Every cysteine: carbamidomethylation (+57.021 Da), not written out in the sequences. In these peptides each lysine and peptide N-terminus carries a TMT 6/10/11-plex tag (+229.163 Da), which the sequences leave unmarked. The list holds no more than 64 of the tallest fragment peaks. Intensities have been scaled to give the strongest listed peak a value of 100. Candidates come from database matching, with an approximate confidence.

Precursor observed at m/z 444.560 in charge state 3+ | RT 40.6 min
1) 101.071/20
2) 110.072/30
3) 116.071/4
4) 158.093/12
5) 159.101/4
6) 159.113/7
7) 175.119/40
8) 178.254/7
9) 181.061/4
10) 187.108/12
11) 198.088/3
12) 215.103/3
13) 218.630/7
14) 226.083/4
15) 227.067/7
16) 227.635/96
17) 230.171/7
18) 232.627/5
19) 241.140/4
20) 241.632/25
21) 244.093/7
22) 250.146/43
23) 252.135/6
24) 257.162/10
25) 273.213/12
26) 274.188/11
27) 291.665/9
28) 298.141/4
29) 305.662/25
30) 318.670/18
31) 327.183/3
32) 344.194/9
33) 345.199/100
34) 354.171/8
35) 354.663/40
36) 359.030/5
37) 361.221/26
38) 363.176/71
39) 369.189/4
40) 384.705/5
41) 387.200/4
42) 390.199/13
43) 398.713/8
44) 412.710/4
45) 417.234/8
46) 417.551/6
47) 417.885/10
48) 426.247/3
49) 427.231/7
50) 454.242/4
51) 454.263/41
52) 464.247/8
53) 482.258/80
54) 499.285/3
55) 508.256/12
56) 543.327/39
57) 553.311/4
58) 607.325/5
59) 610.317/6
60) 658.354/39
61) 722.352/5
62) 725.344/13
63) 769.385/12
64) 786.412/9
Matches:
1. DHQDVM[+15.9949]SVR (99%)
Mods: oxidation on M6 | Molecular formula: C51[13C]4H91N16[15N]O19S | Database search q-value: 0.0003 | From protein: Pyruvate:ferredoxin oxidoreductase (Dhaf_0054, B8FY18) | Protein positions: 125-133 | Neutral mass: 1330.658 Da | Cleavage: one end was not made by the enzyme | Order not shown by the fragments: none
Annotated peaks:
imm Q	101.071
imm H	110.072
y1-NH3	158.093
internal-SV-CO	159.113
y1	175.119
internal-SV	187.108
internal-DV	215.103
whole tag	230.171
b2-H2O(2+)	232.627
b2(2+)	241.632
internal-QD	244.093
y2-NH3	257.162
y2	274.188
b3(2+)	305.662
y3-NH3	344.194
b1	345.199
b4-H2O(2+)	354.171
b4-NH3(2+)	354.663
y3	361.221
b4(2+)	363.176
b5(2+)	412.710
a2	454.263
b2-H2O	464.247
b2	482.258
y4	508.256
y5-CH4SO	543.327
y5	607.325
b3	610.317
y6-CH4SO	658.354
y6	722.352
b4	725.344
y7-CH4SO	786.412

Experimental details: The sample derives from Desulfitobacterium hafniense DCB-2. Conditions of this sample: strain: DCB-2; material: cells; extract: OFF-Gel peptide fraction; fraction: 04. Digestion: trypsin. Spectra were recorded on Orbitrap Fusion Lumos using HCD fragmentation.